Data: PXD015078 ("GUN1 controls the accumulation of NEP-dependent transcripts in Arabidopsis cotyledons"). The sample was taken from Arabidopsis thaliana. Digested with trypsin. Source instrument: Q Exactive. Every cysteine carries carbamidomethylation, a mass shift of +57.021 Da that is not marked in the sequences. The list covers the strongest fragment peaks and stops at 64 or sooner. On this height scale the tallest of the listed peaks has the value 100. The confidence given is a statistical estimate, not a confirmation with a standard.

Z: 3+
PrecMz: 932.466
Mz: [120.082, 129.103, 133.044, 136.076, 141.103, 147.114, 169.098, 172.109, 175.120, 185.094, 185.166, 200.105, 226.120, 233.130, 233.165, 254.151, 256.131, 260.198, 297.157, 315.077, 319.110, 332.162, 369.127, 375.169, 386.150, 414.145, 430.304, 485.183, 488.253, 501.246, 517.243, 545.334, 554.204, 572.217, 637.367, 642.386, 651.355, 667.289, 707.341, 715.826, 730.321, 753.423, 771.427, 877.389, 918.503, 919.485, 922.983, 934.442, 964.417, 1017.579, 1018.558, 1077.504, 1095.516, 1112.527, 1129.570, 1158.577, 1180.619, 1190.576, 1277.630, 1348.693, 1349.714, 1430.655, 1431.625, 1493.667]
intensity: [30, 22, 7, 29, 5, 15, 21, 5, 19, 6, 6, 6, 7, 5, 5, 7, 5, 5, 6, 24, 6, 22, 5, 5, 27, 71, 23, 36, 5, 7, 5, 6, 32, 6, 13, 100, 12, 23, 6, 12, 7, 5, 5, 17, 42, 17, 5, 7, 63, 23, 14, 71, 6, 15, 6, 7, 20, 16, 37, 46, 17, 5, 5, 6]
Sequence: QAEANKPYGGICASPAYVFEPN(deam)GLLK, probability 0.90
Mods: deamidation on N22 | Chemical formula: C126H191N31O39S | Theoretical neutral mass: 2794.3636 Da | Cleavages seen: 11 of 25 | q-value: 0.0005 | Residues whose order the peaks leave open: Q1-A2, E3-I11, C12-A16, G23-L24
Fragment ions: {"120.082": "imm F", "129.103": "y1-H2O", "133.044": "imm C(cam)", "136.076": "imm Y", "141.103": "internal PA-CO", "147.114": "y1", "169.098": "internal PA", "172.109": "a2", "185.094": "internal SP", "200.105": "b2", "256.131": "internal ASP", "260.198": "y2", "319.110": "internal CAS", "332.162": "internal PAY", "375.169": "internal PYGG", "430.304": "y4", "488.253": "internal PYGGI", "545.334": "y5", "642.386": "y6", "707.341": "internal PAYVFE", "715.826": "b14-NH3++", "753.423": "y7-H2O", "771.427": "y7", "918.503": "y8", "1017.579": "y9", "1077.504": "b20++", "1112.527": "b11-NH3", "1129.570": "b11", "1180.619": "y10", "1430.655": "b14-NH3"}